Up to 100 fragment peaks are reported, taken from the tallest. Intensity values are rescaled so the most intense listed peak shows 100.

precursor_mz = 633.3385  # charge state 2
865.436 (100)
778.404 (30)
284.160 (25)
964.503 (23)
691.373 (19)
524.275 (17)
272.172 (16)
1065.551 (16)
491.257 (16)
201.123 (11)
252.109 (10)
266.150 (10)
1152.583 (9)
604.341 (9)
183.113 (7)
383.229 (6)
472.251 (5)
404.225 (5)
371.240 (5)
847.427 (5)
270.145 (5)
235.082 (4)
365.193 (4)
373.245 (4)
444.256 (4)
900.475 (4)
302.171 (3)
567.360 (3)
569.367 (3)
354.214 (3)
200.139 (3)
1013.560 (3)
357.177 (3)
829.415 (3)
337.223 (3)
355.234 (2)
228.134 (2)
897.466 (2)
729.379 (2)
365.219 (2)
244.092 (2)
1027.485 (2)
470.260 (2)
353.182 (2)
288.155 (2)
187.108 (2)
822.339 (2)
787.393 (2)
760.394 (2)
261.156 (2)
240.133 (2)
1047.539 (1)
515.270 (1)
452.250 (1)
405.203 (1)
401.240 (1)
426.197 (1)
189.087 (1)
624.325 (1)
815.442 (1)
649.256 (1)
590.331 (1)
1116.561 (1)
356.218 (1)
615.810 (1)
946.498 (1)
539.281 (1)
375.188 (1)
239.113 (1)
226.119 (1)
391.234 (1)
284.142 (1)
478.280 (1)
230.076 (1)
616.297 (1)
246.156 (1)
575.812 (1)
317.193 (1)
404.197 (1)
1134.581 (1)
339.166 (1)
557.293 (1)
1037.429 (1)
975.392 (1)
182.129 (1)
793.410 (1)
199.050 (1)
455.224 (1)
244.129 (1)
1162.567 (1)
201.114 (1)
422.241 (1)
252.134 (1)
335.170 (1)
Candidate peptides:
* LSTVSSSISSAAR (confidence 0.99)
Monoisotopic mass: 1264.6623 Da
Explained intensity: 68%
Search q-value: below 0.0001
Source protein: Uncharacterized protein (CTHT_0043130, G0SAQ6)
Measured neutral mass: 1264.662 Da
Stretches of unproven order: A12-R13
Marked peaks: 865.436 [y9]; 778.404 [y8]; 284.160 [b3-H2O]; 964.503 [y10]; 691.373 [y7]; 524.275 [y11-H2O^2]; 1065.551 [y11]; 491.257 [y5]; 201.123 [b2]; 1152.583 [y12]; 604.341 [y6]; 183.113 [b2-H2O]; 383.229 [b4-H2O]; 404.225 [y4]; 847.427 [y9-H2O]; 270.145 [int STV-H2O]; 373.245 [a4]; 302.171 [b3]; 470.260 [b5-H2O]; 288.155 [int STV]; 187.108 [int VS]; 760.394 [y8-H2O]; 1047.539 [y11-H2O]; 401.240 [b4]; 189.087 [int ST]; 946.498 [y10-H2O]; 375.188 [int STVS]; 246.156 [y2]; 317.193 [y3]; 1134.581 [y12-H2O]; 557.293 [b6-H2O]

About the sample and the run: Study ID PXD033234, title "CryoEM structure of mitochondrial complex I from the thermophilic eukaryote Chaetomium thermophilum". Organism of origin: Thermochaetoides thermophila. The proteins had been digested by trypsin. Instrument: Orbitrap Fusion Lumos, HCD.